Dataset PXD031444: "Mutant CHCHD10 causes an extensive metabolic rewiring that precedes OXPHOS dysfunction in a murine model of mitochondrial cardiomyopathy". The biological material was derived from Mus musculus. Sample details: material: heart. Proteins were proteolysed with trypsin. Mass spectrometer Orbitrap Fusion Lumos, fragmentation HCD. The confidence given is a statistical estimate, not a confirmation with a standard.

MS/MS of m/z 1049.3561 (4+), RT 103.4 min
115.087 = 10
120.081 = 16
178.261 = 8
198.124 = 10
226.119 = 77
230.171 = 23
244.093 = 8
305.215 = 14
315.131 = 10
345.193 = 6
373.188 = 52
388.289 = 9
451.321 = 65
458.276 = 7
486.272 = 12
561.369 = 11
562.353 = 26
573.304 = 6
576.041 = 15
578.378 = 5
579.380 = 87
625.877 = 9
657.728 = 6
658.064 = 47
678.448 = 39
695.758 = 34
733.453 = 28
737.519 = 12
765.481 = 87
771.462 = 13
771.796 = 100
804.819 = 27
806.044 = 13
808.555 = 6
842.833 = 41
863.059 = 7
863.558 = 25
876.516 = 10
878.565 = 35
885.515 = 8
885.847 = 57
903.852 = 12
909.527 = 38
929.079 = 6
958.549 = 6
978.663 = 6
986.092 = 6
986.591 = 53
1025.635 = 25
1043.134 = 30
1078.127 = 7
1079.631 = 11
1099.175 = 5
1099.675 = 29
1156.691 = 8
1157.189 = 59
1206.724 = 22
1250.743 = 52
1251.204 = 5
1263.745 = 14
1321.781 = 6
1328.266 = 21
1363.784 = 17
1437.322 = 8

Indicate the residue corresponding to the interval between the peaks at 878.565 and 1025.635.
The gap equals 147.070 and corresponds to phenylalanine (F), which has a residue mass of 147.068.

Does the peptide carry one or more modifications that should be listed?
Modified: yes (a TMTpro tag on the N-terminus, a TMTpro tag on K1, a TMTpro tag on K7 and a TMTpro tag on K27).

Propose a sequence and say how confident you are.
(+304.21)-K(+304.21)AGLSLK(+304.21)DMDLIDVNEAFAPQFLSVQK(+304.21)
Estimated confidence: confident
Other candidates: none

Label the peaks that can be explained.
120.081 -> Imm-F, 198.124 -> int PQ-28, 226.119 -> int PQ, 244.093 -> int NE, 305.215 -> tag ion, 315.131 -> int NEA, 373.188 -> int PQF, 451.321 -> y1, 486.272 -> int PQFL, 561.369 -> y2-18, 562.353 -> y2-17, 573.304 -> int PQFLS, 576.041 -> b8^3+, 579.380 -> y2, 625.877 -> y8^2+, 658.064 -> b10^3+, 678.448 -> y3, 695.758 -> b11^3+, 733.453 -> b12^3+, 737.519 -> b1, 765.481 -> y4, 771.796 -> b13^3+, 804.819 -> b14^3+, 806.044 -> b7^2+, 808.555 -> b2, 842.833 -> b15^3+, 863.558 -> b8^2+, 878.565 -> y5, 885.847 -> b16^3+, 909.527 -> b17^3+, 929.079 -> b9^2+, 958.549 -> b18^3+, 978.663 -> b4, 986.591 -> b10^2+, 1025.635 -> y6, 1043.134 -> b11^2+, 1099.675 -> b12^2+, 1157.189 -> b13^2+, 1206.724 -> b14^2+, 1250.743 -> y8, 1263.745 -> b15^2+, 1321.781 -> y9, 1328.266 -> b16^2+, 1363.784 -> b17^2+, 1437.322 -> b18^2+

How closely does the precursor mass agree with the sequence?
We calculate m/z 1049.3552, so the error is +0.9 ppm.

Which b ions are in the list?
b1, b2, b4, b7, b8, b9, b10, b11, b12, b13, b14, b15, b16, b17 and b18.